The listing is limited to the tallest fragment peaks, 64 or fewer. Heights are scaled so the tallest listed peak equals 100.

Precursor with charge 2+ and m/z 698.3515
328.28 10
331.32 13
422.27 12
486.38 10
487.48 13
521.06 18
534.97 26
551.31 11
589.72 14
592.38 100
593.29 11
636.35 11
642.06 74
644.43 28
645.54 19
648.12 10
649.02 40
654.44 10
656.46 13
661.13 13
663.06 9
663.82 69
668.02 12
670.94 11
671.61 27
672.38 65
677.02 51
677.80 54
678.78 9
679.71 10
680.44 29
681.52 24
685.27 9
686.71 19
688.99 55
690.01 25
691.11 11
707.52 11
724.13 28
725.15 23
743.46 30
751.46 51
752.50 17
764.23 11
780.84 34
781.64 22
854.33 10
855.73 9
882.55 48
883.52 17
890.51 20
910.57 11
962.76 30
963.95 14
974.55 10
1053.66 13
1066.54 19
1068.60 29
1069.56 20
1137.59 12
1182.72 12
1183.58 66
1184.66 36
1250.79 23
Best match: VIDWMAEEFKK
Confidence: high
Mods: none; Precursor error: -1.4 ppm; Explained intensity: 37%; Bond coverage: 8 of 10; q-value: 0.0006; Protein: Chaperone protein DnaK (dnaK, A0AAC9QTZ0); Residues: 209-219; Taxon: Eubacterium limosum
Fragment annotation:
328.28: b3+
422.27: y3+
486.38: a4+
534.97: y8++
551.31: y4+
592.38: y9++
649.02: y10++
680.44: y5+
688.99: precursor-H2O++
751.46: y6+
752.50: y6+ isotope
882.55: y7+
883.52: y7+ isotope
974.55: b8+
1068.60: y8+
1069.56: y8+ isotope
1183.58: y9+
1184.66: y9+ isotope

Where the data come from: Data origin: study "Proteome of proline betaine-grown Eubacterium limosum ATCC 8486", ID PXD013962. The sample was taken from Eubacterium limosum. Protease for the digest: trypsin. Note that the instrument was Orbitrap Fusion. Low-resolution MS/MS; allow 0.5 m/z on fragment masses.